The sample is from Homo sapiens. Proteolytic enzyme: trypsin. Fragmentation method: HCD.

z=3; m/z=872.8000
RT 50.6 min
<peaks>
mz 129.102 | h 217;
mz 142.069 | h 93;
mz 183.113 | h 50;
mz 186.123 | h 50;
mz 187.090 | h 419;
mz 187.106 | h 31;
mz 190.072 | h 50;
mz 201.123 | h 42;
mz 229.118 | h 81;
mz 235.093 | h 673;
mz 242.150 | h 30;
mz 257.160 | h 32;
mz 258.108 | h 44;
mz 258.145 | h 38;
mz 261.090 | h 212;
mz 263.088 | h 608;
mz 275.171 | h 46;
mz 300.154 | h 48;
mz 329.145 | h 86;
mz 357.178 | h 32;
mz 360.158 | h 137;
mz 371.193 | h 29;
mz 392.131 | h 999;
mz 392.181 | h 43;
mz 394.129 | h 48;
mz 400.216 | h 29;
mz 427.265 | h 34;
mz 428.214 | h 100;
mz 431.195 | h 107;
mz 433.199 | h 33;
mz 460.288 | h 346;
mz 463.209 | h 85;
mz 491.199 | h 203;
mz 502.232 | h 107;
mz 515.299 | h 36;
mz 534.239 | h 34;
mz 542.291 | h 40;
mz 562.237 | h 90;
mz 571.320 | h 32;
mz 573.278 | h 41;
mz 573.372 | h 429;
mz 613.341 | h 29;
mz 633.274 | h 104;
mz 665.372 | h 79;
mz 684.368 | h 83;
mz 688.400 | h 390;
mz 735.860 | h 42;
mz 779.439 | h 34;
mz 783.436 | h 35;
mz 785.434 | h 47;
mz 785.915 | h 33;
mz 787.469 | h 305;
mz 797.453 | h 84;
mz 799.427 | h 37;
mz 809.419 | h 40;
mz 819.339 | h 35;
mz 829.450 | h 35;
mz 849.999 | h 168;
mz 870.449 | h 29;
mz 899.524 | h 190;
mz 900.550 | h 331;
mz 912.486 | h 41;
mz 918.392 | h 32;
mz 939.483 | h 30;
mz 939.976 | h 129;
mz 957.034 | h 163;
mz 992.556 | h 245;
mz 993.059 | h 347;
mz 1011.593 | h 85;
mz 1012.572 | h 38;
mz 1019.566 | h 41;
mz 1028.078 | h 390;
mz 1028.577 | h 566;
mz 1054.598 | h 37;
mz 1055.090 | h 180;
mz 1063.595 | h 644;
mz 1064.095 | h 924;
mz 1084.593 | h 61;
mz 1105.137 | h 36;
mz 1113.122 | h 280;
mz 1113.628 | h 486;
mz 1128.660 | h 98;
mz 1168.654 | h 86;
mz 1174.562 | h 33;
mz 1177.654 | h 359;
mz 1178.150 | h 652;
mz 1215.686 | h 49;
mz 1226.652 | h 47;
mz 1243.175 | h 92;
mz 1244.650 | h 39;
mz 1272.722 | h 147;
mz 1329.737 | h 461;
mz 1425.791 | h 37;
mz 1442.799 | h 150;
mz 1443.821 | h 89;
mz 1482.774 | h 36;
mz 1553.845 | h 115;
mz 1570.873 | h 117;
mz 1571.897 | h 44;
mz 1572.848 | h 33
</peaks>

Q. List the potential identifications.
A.
1. MMEVAAADVKQLGGSVELVDIGKQK, confident

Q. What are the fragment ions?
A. y2 (275.171); y4 (460.288); y5 (573.372); y6 (688.400); y7 (787.469); y8 (900.550); y9++ (515.299); y10 (1128.660); y11 (1215.686); y12 (1272.722); y13 (1329.737); y13++ (665.372); y15 (1570.873); y16++ (849.999); y17++ (899.524); y18++ (957.034); y19++ (992.556); y20++ (1028.078); y21++ (1063.595); y22++ (1113.122); y23++ (1177.654); y23+++ (785.434); y24++ (1243.175); b2 (263.088); b3 (392.131); b4 (491.199); b5 (562.237); b6 (633.274); b8 (819.339); b11 (1174.562); y1-H2O (129.102); y2-H2O (257.160); y2-NH3 (258.145); y9-H2O (1011.593); y9-NH3 (1012.572); y14-NH3 (1425.791); y15-NH3 (1553.845); y20-NH3++ (1019.566); y21-H2O++ (1054.598); y21-NH3++ (1055.090); y23-H2O++ (1168.654); b15-H2O++ (735.860); a2 (235.093); a5 (534.239); internal GK (186.123); internal SV (187.106); internal EV-CO (201.123); internal EV (229.118); internal QL (242.150); internal AAD (258.108); internal ME (261.090); internal EVA (300.154); internal AAAD (329.145); internal AADV (357.178); internal MEV (360.158); internal EVAA (371.193); internal KQLG (427.265); internal MEVA (431.195); y19++ iso1 (993.059); y20++ iso1 (1028.577); y21++ iso1 (1064.095); y22++ iso1 (1113.628); y23++ iso1 (1178.150)